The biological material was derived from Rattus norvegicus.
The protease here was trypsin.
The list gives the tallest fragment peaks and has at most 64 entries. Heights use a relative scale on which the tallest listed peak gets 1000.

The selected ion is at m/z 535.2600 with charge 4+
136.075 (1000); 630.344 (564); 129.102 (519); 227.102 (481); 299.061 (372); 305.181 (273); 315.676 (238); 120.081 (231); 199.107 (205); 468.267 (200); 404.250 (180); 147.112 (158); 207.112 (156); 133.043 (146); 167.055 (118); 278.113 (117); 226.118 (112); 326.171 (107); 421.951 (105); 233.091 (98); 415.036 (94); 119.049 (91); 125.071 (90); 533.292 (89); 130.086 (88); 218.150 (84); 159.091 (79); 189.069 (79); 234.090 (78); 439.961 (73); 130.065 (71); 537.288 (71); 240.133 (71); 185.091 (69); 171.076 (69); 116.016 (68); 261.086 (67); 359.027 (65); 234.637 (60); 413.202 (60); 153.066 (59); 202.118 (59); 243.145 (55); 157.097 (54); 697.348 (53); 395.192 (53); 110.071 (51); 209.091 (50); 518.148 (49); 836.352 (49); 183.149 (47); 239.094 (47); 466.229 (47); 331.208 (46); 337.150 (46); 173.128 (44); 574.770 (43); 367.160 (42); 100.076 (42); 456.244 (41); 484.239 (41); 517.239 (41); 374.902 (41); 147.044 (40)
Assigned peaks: y1 = 147.112, y2 = 218.150, y3 = 305.181, y4 = 404.250, y5 = 533.292, y6 = 630.344, y6++ = 315.676, b2 = 278.113, b6 = 836.352, b9++ = 574.770, y1-H2O = 129.102, y1-NH3 = 130.086, b2-NH3 = 261.086, b4-H2O = 517.239, internal VPE = 326.171, internal PEVS = 413.202, internal PEVSA = 484.239, immonium C(cam) = 133.043, immonium Y = 136.075, immonium W = 159.091
Best candidate: YNKEWDKPSC(cam)TVPEVSAK
Match probability: 99%
Also possible: -
Elemental formula: C94H144N24O31S
Calculated mass: 2137.0150 Da
Cleavages seen: 9 of 17
Protein match: Secreted and transmembrane 1B (Sectm1b, Q6P781)
Location: 29-46
Neutral mass: 2137.011 Da
Cleavage: one end was not made by the enzyme
Residues whose order the peaks leave open: Y1-N2, K3-D6, K7-S9, C10-V12